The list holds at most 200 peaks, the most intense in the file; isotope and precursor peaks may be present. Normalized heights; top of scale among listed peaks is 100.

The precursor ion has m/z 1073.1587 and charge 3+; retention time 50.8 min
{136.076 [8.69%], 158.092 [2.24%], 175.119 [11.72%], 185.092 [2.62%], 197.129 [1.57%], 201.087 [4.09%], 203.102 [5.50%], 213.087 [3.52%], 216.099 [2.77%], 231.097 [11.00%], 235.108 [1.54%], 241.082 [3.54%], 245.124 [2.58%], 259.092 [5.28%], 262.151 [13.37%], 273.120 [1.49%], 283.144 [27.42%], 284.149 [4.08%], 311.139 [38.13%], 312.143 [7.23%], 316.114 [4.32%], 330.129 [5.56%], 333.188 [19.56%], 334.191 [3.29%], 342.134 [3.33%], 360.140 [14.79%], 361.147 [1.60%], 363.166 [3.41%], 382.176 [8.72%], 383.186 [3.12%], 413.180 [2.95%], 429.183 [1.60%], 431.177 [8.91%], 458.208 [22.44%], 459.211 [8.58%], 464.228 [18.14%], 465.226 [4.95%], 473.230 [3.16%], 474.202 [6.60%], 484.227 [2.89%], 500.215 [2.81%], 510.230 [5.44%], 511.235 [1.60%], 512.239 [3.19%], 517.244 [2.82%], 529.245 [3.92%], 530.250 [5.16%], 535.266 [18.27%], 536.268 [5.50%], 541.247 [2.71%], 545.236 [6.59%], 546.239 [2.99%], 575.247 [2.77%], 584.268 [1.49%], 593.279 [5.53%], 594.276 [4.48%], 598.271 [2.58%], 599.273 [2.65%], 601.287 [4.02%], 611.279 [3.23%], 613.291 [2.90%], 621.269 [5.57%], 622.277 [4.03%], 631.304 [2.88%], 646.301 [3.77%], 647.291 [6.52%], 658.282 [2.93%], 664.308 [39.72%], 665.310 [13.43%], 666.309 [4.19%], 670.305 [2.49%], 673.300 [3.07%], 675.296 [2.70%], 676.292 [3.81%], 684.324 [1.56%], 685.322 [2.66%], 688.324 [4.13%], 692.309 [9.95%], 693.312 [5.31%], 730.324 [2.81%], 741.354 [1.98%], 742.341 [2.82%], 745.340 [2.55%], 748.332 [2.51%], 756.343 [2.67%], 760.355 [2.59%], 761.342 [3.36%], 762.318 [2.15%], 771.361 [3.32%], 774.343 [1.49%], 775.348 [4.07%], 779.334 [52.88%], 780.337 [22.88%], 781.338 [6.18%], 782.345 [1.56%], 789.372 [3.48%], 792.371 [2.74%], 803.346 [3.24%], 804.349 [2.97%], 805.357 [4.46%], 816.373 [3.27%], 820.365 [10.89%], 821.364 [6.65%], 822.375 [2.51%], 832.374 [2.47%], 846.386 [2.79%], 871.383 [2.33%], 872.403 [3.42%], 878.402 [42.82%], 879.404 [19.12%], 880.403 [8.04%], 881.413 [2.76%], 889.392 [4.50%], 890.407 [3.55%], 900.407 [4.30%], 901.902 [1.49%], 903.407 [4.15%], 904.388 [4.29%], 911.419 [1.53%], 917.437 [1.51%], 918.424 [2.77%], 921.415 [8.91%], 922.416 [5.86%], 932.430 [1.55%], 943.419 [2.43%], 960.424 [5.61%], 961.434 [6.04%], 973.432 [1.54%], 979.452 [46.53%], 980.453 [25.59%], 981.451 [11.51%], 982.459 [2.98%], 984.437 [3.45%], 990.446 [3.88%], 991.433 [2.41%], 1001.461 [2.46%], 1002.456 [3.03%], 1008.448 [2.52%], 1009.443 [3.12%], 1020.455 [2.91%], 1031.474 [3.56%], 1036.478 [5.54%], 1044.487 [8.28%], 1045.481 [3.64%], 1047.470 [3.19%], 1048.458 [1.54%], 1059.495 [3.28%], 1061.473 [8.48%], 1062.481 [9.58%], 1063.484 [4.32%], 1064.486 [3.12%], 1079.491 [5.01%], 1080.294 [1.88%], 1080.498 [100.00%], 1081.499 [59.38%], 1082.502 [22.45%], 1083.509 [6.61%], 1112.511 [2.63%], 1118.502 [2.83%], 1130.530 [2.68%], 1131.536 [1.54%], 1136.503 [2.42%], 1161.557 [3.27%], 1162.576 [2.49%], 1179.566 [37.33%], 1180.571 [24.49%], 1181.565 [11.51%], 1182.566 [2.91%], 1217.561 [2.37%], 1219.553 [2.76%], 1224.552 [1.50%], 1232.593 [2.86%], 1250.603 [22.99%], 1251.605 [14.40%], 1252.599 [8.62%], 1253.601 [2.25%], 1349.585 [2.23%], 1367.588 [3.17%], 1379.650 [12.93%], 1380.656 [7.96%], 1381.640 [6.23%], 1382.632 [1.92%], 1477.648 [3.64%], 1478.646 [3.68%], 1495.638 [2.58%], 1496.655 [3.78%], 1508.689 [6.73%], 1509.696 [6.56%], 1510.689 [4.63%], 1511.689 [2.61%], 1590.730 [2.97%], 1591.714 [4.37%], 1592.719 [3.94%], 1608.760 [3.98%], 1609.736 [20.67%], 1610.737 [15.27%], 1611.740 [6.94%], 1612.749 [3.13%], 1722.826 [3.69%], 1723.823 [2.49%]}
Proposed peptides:
- FYFYAQTSAGSGSQITEEAVTTVDEAMASR	99%
PTMs: none | Intensity explained: 81% | Bonds covered: 26 of 29
Ions assigned:
| m/z | ion |
|---|---|
| 136.076 | immonium Y |
| 158.092 | y_1-NH3 |
| 175.119 | y_1 |
| 185.092 | internal TT-H2O |
| 201.087 | internal EA |
| 203.102 | internal TT |
| 213.087 | internal TE-H2O |
| 216.099 | internal SQ |
| 231.097 | internal TE |
| 235.108 | internal YA |
| 241.082 | internal EE-H2O |
| 245.124 | y_2-NH3 |
| 259.092 | internal EE |
| 262.151 | y_2 |
| 273.120 | internal GSQ |
| 283.144 | a_2 |
| 284.149 | a_2+i |
| 311.139 | b_2 |
| 312.143 | b_2+i |
| 316.114 | internal DEA |
| 330.129 | internal EEA |
| 333.188 | y_3 |
| 334.191 | y_3+i |
| 360.140 | internal TEE |
| 361.147 | internal TEE+i |
| 363.166 | internal YAQ |
| 382.176 | internal FYA |
| 431.177 | internal TEEA |
| 458.208 | b_3 |
| 459.211 | b_3+i |
| 464.228 | y_4 |
| 474.202 | internal YFY |
| 535.266 | y_5 |
| 536.268 | y_5+i |
| 545.236 | internal YFYA |
| 546.239 | internal YFYA+i |
| 593.279 | a_4 |
| 621.269 | b_4 |
| 622.277 | b_4+i |
| 646.301 | y_6-H2O |
| 664.308 | y_6 |
| 665.310 | y_6+i |
| 666.309 | y_6+2i |
| 692.309 | b_5 |
| 693.312 | b_5+i |
| 779.334 | y_7 |
| 780.337 | y_7+i |
| 781.338 | y_7+2i |
| 782.345 | y_7+3i |
| 792.371 | a_6 |
| 803.346 | b_6-NH3 |
| 804.349 | b_6-NH3+i |
| 820.365 | b_6 |
| 821.364 | b_6+i |
| 878.402 | y_8 |
| 879.404 | y_8+i |
| 880.403 | y_8+2i |
| 881.413 | y_8+3i |
| 903.407 | b_7-H2O |
| 904.388 | b_7-NH3 |
| 917.437 | y_17-NH3^2 |
| 921.415 | b_7 |
| 922.416 | b_7+i |
| 961.434 | y_9-H2O |
| 979.452 | y_9 |
| 980.453 | a_8 |
| 981.451 | a_8+i |
| 982.459 | a_8+2i |
| 1008.448 | b_8 |
| 1009.443 | b_8+i |
| 1061.473 | b_9-H2O |
| 1062.481 | y_10-H2O |
| 1063.484 | y_10-H2O+i |
| 1064.486 | y_10-H2O+2i |
| 1079.491 | b_9 |
| 1080.498 | y_10 |
| 1081.499 | y_10+i |
| 1082.502 | y_10+2i |
| 1083.509 | y_10+3i |
| 1118.502 | b_10-H2O |
| 1136.503 | b_10 |
| 1161.557 | y_11-H2O |
| 1179.566 | y_11 |
| 1180.571 | y_11+i |
| 1181.565 | y_11+2i |
| 1182.566 | y_11+3i |
| 1232.593 | y_12-H2O |
| 1250.603 | y_12 |
| 1251.605 | y_12+i |
| 1252.599 | y_12+2i |
| 1253.601 | y_12+3i |
| 1349.585 | b_13-H2O |
| 1367.588 | b_13 |
| 1379.650 | y_13 |
| 1380.656 | y_13+i |
| 1477.648 | b_14-H2O |
| 1478.646 | b_14-H2O+i |
| 1495.638 | b_14 |
| 1508.689 | y_14 |
| 1509.696 | y_14+i |
| 1510.689 | y_14+2i |
| 1511.689 | y_14+3i |
| 1590.730 | b_15-H2O |
| 1591.714 | b_15-NH3 |
| 1592.719 | b_15-NH3+i |
| 1609.736 | y_15 |
| 1610.737 | y_15+i |
| 1611.740 | y_15+2i |
| 1612.749 | y_15+3i |
| 1722.826 | y_16 |
| 1723.823 | y_16+i |

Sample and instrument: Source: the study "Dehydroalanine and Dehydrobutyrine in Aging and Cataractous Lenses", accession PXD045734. Taxonomy: Homo sapiens. Conditions of this sample: material: lens fiber cells; extract: urea-insoluble fraction. Digestion protease: trypsin. Fragmentation by HCD; spectra measured on Q Exactive.